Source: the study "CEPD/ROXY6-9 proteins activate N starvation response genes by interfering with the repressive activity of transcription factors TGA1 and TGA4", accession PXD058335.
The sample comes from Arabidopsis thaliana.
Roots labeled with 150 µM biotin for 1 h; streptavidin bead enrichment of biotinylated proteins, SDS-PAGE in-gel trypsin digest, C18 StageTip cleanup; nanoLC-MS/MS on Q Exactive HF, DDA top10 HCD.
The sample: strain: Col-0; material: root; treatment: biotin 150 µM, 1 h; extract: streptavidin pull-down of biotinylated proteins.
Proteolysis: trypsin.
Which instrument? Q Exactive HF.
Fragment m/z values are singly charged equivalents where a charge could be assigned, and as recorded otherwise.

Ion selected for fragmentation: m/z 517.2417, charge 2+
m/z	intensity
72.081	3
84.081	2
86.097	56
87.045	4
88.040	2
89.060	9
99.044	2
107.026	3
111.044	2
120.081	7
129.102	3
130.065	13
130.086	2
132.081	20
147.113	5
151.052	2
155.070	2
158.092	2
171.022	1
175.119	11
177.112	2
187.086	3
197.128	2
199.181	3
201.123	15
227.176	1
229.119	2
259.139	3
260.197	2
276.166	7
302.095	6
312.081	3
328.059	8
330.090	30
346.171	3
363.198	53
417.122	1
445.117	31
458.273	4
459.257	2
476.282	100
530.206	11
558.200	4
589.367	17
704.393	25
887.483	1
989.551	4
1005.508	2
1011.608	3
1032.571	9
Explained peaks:
- 86.10: L/I immonium
- 88.04: D immonium
- 158.09: y1-17
- 175.12: y1
- 199.18: IL-28 internal
- 201.12: LS internal
- 227.18: IL internal
- 229.12: DI internal
- 259.14: y2-17
- 276.17: y2
- 302.10: a2
- 312.08: b2-18
- 330.09: b2
- 346.17: y3-17
- 363.20: y3
- 417.12: a3
- 445.12: b3
- 458.27: y4-18
- 459.26: y4-17
- 476.28: y4
- 530.21: a4
- 558.20: b4
- 589.37: y5
- 704.39: y6
Proposed peptide: C[Pyro-carbamidomethyl]WDILSTR (75%); none of these (25%)